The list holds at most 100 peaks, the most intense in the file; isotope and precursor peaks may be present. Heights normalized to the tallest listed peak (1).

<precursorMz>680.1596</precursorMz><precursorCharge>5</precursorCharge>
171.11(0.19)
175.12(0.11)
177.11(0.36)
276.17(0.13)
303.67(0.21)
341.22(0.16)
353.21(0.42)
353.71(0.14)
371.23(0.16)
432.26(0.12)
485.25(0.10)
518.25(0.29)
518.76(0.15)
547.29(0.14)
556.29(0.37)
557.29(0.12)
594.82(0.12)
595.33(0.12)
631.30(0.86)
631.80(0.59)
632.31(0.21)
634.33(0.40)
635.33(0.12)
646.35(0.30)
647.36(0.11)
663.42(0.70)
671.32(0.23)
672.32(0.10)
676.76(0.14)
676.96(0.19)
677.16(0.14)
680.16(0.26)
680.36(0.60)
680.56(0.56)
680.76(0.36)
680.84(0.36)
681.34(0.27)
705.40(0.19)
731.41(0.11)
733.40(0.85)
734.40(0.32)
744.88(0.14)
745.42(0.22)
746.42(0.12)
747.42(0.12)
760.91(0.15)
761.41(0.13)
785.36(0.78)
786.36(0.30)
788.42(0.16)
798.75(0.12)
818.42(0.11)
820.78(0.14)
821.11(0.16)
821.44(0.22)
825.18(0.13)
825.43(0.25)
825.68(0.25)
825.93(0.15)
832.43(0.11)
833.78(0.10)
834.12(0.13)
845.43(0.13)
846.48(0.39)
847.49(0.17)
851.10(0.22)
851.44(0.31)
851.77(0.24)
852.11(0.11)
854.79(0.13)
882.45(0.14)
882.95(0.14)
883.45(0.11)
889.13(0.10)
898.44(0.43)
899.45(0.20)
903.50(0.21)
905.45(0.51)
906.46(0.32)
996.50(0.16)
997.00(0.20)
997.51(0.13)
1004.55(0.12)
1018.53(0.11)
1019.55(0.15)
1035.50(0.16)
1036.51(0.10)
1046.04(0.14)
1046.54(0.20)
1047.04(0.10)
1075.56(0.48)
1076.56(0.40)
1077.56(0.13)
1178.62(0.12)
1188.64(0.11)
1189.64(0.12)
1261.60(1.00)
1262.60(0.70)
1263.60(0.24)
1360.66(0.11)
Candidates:
  VSQRYVIGTSSKVDLGAFKVPEHLNDAYFR (confident)
Modifications: none
Precursor error: -0.3 ppm
Share of listed intensity explained: 64%
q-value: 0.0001
Protein match: Large ribosomal subunit protein eL6 (RpL6, Q9V9W3)
Precursor neutral mass: 3395.762 Da
Residues whose order the peaks leave open: V1-Y5, G16-A17, P21-E22, Y28-F29
Fragment assignments:
175.12  y1
485.25  y3
556.29  y4
671.32  y5
785.36  y6
898.44  y7
1035.50  y8
518.25  y8++
1261.60  y10
631.30  y10++
1360.66  y11
744.88  y12++
818.42  y13++
882.45  y15++
996.50  y17++
1046.04  y18++
851.10  y23+++
634.33  b5
733.40  b6
846.48  b7
903.50  b8
1004.55  b9
1178.62  b11
760.91  b14++
833.78  b23+++
705.40  a6
676.76  precursor-NH3^5
680.16  precursor^5
276.17  internal FK
371.23  internal VIGT
518.76  y8++ isotope
557.29  y4 isotope
631.80  y10++ isotope
632.31  y10++ 2nd isotope
635.33  b5 isotope
672.32  y5 isotope
676.96  precursor-NH3^5 isotope
677.16  precursor-NH3^5 2nd isotope
680.36  precursor^5 isotope
680.56  precursor^5 2nd isotope
680.76  precursor^5 3rd isotope
734.40  b6 isotope
761.41  b14++ isotope
786.36  y6 isotope
834.12  b23+++ isotope
847.49  b7 isotope
851.44  y23+++ isotope
851.77  y23+++ 2nd isotope
852.11  y23+++ 3rd isotope
882.95  y15++ isotope
883.45  y15++ 2nd isotope
899.45  y7 isotope
997.00  y17++ isotope
997.51  y17++ 2nd isotope
1036.51  y8 isotope
1046.54  y18++ isotope
1047.04  y18++ 2nd isotope
1262.60  y10 isotope
1263.60  y10 2nd isotope
Looks chimeric with: AVIGLC[Carbamidomethyl]VVDASVR/2 at m/z 679.88, with b2 171.11, b4 341.22, y4 432.26, y5 547.29, y6 646.35, y7 745.42, y8 905.45, y9 1018.53, y10 1075.56, y11 1188.64

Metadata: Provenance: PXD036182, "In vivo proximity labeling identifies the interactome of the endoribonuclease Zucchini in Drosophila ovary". Sample from Drosophila melanogaster. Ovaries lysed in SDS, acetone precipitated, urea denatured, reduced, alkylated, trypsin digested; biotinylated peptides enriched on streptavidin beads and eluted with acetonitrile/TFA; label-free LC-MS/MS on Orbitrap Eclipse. Digestion was done with trypsin. Instrument used: Orbitrap Eclipse. Fragmentation used: HCD.